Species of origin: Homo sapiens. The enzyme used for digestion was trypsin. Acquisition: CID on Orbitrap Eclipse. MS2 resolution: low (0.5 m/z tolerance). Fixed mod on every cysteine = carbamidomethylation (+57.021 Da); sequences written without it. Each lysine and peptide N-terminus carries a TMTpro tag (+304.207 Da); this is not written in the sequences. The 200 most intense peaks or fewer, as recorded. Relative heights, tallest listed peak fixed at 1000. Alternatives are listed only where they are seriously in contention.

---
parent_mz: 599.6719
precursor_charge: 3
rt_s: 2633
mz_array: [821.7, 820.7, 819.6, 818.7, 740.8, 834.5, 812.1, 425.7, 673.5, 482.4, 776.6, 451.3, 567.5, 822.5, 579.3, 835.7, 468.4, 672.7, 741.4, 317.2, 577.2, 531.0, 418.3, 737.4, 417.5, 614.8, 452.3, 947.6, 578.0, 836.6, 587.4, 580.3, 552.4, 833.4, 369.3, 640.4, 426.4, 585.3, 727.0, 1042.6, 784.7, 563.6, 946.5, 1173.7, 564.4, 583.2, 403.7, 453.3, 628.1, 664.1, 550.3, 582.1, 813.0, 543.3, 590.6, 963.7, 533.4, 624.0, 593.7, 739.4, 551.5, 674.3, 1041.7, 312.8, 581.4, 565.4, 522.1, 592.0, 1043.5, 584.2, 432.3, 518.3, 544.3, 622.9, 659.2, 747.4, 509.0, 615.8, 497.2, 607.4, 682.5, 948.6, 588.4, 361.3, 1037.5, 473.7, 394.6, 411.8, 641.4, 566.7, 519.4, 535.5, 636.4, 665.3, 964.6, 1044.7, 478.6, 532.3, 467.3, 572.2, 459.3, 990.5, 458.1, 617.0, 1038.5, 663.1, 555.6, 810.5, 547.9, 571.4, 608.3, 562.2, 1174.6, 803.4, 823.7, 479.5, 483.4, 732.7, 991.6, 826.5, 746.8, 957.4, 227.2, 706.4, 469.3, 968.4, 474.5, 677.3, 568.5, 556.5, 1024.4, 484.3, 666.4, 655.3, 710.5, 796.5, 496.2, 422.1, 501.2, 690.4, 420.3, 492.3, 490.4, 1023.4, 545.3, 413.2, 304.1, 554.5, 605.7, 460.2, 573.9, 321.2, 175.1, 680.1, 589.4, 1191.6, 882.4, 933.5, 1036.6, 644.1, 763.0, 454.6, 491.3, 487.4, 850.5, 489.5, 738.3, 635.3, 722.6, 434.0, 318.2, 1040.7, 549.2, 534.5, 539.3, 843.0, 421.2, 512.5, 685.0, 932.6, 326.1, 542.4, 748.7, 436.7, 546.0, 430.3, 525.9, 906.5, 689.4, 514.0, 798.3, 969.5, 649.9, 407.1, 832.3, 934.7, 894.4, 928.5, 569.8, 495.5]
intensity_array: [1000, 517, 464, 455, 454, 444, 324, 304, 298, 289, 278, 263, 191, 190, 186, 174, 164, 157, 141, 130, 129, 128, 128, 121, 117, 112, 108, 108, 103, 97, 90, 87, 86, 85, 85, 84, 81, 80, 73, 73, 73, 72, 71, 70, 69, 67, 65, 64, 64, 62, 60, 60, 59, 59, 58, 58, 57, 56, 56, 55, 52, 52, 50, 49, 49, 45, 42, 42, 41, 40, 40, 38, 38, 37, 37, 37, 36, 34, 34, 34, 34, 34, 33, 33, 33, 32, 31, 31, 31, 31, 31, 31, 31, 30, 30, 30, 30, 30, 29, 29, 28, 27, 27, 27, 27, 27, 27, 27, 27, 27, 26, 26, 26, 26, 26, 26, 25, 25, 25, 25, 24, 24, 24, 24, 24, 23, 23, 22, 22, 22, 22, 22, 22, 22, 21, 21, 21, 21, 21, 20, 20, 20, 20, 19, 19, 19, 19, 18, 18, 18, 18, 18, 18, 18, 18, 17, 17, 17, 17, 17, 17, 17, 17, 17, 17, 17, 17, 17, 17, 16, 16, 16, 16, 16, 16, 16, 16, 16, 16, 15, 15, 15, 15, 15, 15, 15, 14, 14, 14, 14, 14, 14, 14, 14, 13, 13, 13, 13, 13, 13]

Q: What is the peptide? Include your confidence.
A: YRPELPPPPEAAR
Chance of being right: 99%

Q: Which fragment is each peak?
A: 317.2 y3, 369.3 y7^2+, 425.7 b4^2+, 468.4 b1, 469.3 b1 M+1, 482.4 b5^2+, 531.0 b6^2+, 543.3 y5, 579.3 b7^2+, 587.4 y11^2+, 640.4 y6, 641.4 y6 M+1, 737.4 y7, 738.3 y7 M+1, 740.8 b10^2+, 776.6 b11^2+, 812.1 b12^2+, 822.5 a4, 833.4 b4-17, 834.5 y8, 947.6 y9, 948.6 y9 M+1, 963.7 b5, 964.6 b5 M+1, 1173.7 y11, 1174.6 y11 M+1